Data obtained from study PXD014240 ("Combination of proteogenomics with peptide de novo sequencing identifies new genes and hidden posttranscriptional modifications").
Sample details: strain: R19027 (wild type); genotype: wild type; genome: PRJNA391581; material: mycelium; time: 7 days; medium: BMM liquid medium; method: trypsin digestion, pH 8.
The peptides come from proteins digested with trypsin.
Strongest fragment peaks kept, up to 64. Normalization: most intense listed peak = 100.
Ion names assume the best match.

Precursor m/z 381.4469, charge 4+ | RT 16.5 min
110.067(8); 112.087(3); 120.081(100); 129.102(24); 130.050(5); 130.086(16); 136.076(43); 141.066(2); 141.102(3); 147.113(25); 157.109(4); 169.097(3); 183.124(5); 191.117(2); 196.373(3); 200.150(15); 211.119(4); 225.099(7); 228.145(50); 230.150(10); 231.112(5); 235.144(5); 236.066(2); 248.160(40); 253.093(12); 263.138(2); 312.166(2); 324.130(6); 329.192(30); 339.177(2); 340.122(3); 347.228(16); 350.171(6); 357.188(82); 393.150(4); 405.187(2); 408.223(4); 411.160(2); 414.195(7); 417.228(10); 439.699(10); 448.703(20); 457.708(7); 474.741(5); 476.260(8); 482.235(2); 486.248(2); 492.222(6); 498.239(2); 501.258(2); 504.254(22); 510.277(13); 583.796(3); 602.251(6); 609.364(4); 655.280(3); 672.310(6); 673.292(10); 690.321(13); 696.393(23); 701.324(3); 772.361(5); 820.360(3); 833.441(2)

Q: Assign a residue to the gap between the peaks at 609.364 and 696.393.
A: The spacing comes out at 87.029. That corresponds to serine (S), residue mass 87.032.

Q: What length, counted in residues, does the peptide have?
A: 13 residues long.

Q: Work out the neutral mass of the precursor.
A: Neutral mass: 1521.758 Da; formula: (m/z − 1.00728) × 4.

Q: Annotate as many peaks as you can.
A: y1 at 147.113 | y2 at 248.160 | y3 at 347.228 | y5 at 609.364 | y6 at 696.393 | y7 at 833.441 | y7++ at 417.228 | y8++ at 474.741 | y10++ at 583.796 | b2 at 228.145 | b3 at 357.188 | b4 at 504.254 | b6 at 690.321 | b7++ at 414.195 | b8++ at 457.708 | y1-H2O at 129.102 | y1-NH3 at 130.086 | y2-H2O at 230.150 | y7-H2O++ at 408.223 | y9-H2O++ at 501.258 | b2-NH3 at 211.119 | b3-H2O at 339.177 | b4-H2O at 486.248 | b6-H2O at 672.310 | b6-NH3 at 673.292 | b7-H2O++ at 405.187 | b8-H2O++ at 448.703 | b9-H2O++ at 498.239 | a2 at 200.150 | a3 at 329.192 | a4 at 476.260 | internal HS at 225.099 | internal VY-CO at 235.144 | internal DH at 253.093 | internal VY at 263.138 | internal ADH at 324.130 | internal DHS at 340.122 | internal SVY at 350.171 | internal ADHS at 411.160 | immonium R-NH3 at 112.087 | immonium F at 120.081 | immonium Y at 136.076

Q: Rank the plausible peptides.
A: RAEFADHSVYVTK
Reliability: 99%

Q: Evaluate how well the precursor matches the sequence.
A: Computed m/z 381.4467, giving +0.6 ppm error.